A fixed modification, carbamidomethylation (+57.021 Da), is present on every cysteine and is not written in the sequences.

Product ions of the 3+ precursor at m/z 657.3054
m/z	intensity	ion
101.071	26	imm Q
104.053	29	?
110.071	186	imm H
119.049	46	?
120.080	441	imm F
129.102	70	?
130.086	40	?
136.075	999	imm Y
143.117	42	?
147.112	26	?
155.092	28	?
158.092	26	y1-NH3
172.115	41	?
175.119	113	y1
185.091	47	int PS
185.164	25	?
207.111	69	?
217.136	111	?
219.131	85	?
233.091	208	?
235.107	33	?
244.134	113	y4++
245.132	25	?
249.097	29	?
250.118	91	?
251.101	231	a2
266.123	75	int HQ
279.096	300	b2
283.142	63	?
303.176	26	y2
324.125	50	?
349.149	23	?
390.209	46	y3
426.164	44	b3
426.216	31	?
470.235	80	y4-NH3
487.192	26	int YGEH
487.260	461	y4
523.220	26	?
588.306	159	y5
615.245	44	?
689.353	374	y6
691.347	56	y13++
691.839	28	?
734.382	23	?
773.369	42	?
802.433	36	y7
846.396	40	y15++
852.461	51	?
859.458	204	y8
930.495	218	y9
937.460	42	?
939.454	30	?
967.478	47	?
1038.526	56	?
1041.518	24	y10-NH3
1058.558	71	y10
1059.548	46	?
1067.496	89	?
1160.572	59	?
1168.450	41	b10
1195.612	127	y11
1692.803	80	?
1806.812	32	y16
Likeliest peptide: YDFYGEHQAGITTPSQR
Match confidence: confident, 99%
PTMs: none
Molecular formula: C87H124N24O29
Backbone bonds with an ion: 15 of 16
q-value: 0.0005
Residues the ladder does not order: G5-E6

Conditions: Digestion enzyme: trypsin. Which instrument? Q Exactive. The software merged each recognised isotope cluster into one peak at charge 1.